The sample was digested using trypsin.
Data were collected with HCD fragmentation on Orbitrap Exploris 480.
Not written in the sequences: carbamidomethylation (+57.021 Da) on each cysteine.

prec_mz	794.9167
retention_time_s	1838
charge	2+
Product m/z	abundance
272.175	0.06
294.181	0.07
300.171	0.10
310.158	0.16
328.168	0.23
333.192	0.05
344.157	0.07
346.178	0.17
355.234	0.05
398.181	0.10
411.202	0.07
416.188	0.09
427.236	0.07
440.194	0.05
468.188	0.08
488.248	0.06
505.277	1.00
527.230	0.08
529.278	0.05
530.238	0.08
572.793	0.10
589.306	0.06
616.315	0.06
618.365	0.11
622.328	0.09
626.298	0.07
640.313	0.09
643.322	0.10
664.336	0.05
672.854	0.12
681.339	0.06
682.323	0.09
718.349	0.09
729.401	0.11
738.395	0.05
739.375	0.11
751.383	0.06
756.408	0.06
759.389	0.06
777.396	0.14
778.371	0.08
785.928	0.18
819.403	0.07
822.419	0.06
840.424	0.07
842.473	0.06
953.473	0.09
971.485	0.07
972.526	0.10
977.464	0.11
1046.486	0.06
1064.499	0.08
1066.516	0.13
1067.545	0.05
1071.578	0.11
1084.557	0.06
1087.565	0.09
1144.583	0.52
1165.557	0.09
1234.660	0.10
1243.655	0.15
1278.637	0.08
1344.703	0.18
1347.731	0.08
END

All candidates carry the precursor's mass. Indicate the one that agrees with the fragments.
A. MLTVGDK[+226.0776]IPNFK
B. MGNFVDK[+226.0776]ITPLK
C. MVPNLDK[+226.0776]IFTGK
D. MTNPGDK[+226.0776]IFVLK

A, sequence MLTVGDK[+226.0776]IPNFK. Counting the matched b and y ions gives 15 for A, 1 for B, 2 for C and 1 for D.

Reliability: good, 85%
Ion assignments:
294.181  y2
328.168  b3-18
346.178  b3
427.236  b4-18
488.248  y4-17
505.277  y4
527.230  GDK[+226.0776] internal
572.793  y8^2
618.365  y5
622.328  y9^2
626.298  VGDK[+226.0776] internal
640.313  GDK[+226.0776]I internal
664.336  y10-17^2
672.854  y10^2
729.401  y11^2
953.473  b7-18
971.485  b7
972.526  y6
1067.545  b8-17
1084.557  b8
1087.565  y7
1144.583  y8
1243.655  y9
1278.637  b10-17
1344.703  y10